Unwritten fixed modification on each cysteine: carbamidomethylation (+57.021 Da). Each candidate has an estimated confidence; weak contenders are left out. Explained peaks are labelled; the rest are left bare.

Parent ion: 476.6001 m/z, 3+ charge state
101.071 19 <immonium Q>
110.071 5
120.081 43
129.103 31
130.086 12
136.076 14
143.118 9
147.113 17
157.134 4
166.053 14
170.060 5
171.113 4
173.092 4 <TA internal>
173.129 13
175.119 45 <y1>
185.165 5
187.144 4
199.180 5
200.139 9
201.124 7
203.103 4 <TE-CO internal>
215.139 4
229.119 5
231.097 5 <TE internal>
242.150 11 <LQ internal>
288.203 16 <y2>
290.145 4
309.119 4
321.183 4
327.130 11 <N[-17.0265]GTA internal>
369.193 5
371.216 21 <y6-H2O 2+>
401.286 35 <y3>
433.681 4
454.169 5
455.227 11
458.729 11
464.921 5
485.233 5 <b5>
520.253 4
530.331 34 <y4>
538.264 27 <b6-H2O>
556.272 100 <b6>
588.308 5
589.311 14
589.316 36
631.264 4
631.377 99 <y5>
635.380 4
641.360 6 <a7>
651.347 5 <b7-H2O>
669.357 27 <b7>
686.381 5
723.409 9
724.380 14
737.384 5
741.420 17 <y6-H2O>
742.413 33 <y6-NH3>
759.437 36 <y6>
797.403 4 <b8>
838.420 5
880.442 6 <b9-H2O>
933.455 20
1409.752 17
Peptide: TKN[-17.0265]GTALQTELIR [70%]

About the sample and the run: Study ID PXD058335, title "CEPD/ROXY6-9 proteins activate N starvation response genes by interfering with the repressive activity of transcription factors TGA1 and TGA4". The biological source of the sample is Arabidopsis thaliana. Recorded for this sample: strain: Col-0; material: root; treatment: biotin 150 µM, 1 h; extract: streptavidin pull-down of biotinylated proteins. The proteins underwent trypsin digestion. Run on Q Exactive HF. Peaks come from MaxQuant's processed lists, in which most multiply charged fragments are given as 1+.